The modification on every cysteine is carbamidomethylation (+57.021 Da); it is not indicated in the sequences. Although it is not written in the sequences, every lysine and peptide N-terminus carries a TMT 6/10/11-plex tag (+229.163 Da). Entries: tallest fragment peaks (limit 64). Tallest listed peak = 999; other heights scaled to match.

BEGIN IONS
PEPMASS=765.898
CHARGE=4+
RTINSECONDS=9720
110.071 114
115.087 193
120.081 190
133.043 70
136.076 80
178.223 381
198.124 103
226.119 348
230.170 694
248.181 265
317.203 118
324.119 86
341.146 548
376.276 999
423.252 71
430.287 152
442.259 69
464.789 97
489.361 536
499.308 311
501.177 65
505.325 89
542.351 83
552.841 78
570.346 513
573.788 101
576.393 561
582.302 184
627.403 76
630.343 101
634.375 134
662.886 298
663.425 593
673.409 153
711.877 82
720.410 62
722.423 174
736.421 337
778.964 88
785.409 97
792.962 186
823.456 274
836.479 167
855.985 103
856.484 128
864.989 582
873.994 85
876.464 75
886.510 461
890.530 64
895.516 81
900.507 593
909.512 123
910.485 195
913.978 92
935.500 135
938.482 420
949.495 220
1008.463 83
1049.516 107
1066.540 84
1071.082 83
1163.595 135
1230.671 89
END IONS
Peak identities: 376.276 = y1 +K; 489.361 = y2 +L; 576.393 = y3 +S; 663.425 = y4 +S; 823.456 = y5 +C; 938.482 = y6 +D; 1066.540 = y7 +Q; 1163.595 = y8 +P; 582.302 = y8²⁺; 317.203 = b1 +S; 430.287 = b2 +L; 1008.463 = b7; 711.877 = b9²⁺ +KG; 785.409 = b10²⁺ +F; 913.978 = b13²⁺ +LSG; 949.495 = b14²⁺ +A; 1049.516 = y7-NH3; 573.788 = y8-NH3²⁺; 499.308 = b3-H3PO4; 570.346 = b4-H3PO4; 910.485 = b7-H3PO4; 634.375 = b8-H3PO4²⁺; 662.886 = b9-H3PO4²⁺; 736.421 = b10-H3PO4²⁺; 792.962 = b11-H3PO4²⁺; 836.479 = b12-H3PO4²⁺; 876.464 = b12-H2O²⁺; 864.989 = b13-H3PO4²⁺; 900.507 = b14-H3PO4²⁺; 198.124 = internal-PQ-CO; 226.119 = internal-PQ; 341.146 = internal-PQD; 501.177 = internal-PQDC; 120.081 = Imm-F; 133.043 = Imm-C(cam); 230.170 = cleaved tag
ID: SLS(ph)APQDKGFLSGAPQDCSSLK - firm
PTMs: phosphorylation on S3 | Calculated monoisotopic mass: 3059.5607 Da | Matched intensity: 74% | Backbone bonds with an ion: 14 of 21 | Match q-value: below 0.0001 | Organism: Mus musculus | Precursor neutral mass: 3059.563 Da

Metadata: organism=Mus musculus. Sample details: strain: mouse embryonic fibroblasts; material: cells; medium: 25 mM glucose medium; extract: Fe-NTA phosphopeptide enrichment; mixed genotypes: IRE1 knockout and IRE1 knockout with IRE1-HA re-expression. For digestion, trypsin was used. Acquisition details: instrument Orbitrap Fusion Lumos, fragmentation HCD.